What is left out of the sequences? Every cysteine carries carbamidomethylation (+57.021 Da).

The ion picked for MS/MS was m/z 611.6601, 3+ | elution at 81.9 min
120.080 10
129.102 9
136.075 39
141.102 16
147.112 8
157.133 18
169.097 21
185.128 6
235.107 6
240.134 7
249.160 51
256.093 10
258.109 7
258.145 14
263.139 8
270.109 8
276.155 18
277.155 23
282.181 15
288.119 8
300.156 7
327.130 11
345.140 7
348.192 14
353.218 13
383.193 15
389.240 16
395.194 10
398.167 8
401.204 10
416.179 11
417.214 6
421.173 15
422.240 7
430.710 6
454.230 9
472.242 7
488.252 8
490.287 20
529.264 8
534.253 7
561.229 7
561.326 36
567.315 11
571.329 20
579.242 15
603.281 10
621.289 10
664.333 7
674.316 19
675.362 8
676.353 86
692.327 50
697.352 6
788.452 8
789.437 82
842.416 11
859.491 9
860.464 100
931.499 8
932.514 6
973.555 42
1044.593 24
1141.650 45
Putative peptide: IYAADSAPALAIN[Deamidated]ATIEK, 99%
Mods: deamidation on N13
Formula: C82H133N19O28
Theoretical neutral mass: 1831.9567 Da
Mass error: +0.9 ppm
Share of listed intensity explained: 80%
Backbone bonds with an ion: 15 of 17
Precursor neutral mass: 1831.958 Da
Order not shown by the fragments: I1-Y2, A4-D5
Ion assignments:
120.080 10 [none]
129.102 9 [y1-H2O]
136.075 39 [imm(Y)]
141.102 16 [AP-CO internal]
147.112 8 [y1]
157.133 18 [AL-CO internal]
169.097 21 [AP internal]
185.128 6 [AL internal]
235.107 6 [YA internal]
240.134 7 [APA internal]
249.160 51 [a2]
256.093 10 [none]
258.109 7 [AAD internal]
258.145 14 [y2-H2O]
263.139 8 [none]
270.109 8 [N[Deamidated]AT-H2O internal]
276.155 18 [y2]
277.155 23 [b2]
282.181 15 [PAL internal]
288.119 8 [N[Deamidated]AT internal]
300.156 7 [AIN[Deamidated] internal]
327.130 11 [none]
345.140 7 [AADS internal]
348.192 14 [b3]
353.218 13 [APAL internal]
383.193 15 [none]
389.240 16 [y3]
395.194 10 [none]
398.167 8 [none]
401.204 10 [IN[Deamidated]AT internal]
416.179 11 [none]
417.214 6 [none]
421.173 15 [YAAD internal]
422.240 7 [none]
430.710 6 [none]
454.230 9 [none]
472.242 7 [none]
488.252 8 [none]
490.287 20 [y4]
529.264 8 [none]
534.253 7 [b5]
561.229 7 [none]
561.326 36 [y5]
567.315 11 [none]
571.329 20 [y11++]
579.242 15 [none]
603.281 10 [b6-H2O]
621.289 10 [b6]
664.333 7 [a7]
674.316 19 [b7-H2O]
675.362 8 [none]
676.353 86 [y6]
692.327 50 [b7]
697.352 6 [none]
788.452 8 [none]
789.437 82 [y7]
842.416 11 [none]
859.491 9 [none]
860.464 100 [y8]
931.499 8 [none]
932.514 6 [none]
973.555 42 [y9]
1044.593 24 [y10]
1141.650 45 [y11]

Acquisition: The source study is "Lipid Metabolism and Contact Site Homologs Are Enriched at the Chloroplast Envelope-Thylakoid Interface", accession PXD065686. The sample analysed here came from Lathyrus oleraceus. Sample details: material: chloroplast membrane fraction; extract: sucrose gradient membrane fraction, in-gel tryptic digest. The protein sample was treated with trypsin for digestion. Data were collected on Orbitrap Eclipse.